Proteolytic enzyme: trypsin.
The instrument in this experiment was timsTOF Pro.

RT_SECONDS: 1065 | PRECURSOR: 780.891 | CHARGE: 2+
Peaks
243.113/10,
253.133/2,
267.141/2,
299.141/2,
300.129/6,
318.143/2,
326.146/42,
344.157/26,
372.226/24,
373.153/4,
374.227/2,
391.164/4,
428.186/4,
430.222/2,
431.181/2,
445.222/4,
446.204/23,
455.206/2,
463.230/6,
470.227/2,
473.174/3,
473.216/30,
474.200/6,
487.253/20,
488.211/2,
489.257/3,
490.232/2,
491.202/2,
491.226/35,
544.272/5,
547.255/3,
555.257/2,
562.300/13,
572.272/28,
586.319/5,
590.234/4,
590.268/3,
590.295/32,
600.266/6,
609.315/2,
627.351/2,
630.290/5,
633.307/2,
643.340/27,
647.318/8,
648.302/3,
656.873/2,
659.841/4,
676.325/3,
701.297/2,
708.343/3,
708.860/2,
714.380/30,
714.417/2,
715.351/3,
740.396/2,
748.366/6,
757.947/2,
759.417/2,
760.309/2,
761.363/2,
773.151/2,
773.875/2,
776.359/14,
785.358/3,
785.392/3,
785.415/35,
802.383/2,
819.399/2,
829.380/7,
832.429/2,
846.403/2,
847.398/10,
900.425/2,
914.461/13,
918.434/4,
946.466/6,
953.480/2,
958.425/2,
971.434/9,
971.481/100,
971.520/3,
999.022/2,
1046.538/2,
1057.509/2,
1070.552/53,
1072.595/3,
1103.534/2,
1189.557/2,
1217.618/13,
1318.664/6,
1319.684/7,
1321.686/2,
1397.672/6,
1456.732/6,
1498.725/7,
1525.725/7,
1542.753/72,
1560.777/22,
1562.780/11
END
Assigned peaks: y3 372.226, y4 487.253, y5 586.319, y6 643.340, y7 714.380, y8 785.415, y9 914.461, y10 971.481, y11 1070.552, y12 1217.618, y12 2+ 609.315, y13 1318.664, y13 2+ 659.841, b2 243.113, b3 344.157, b4 491.226, b5 590.295, b6 647.318, b7 776.359, b8 847.398, b9 918.434, b12 1189.557, y4-NH3 470.227, y10-H2O 953.480, y14-NH3 2+ 708.343, b3-H2O 326.146, b4-H2O 473.216, b4-NH3 474.200, b6-NH3 630.290, b8-H2O 829.380, b9-H2O 900.425, b10-NH3 958.425, a4 463.230, a5 562.300, a7 748.366, a8 819.399, precursor 1560.777
Peptide: (cam)-ANTFVGEAAGVDPQK
Posterior probability: 65%
Also possible: none close
Neutral mass: 1559.767 Da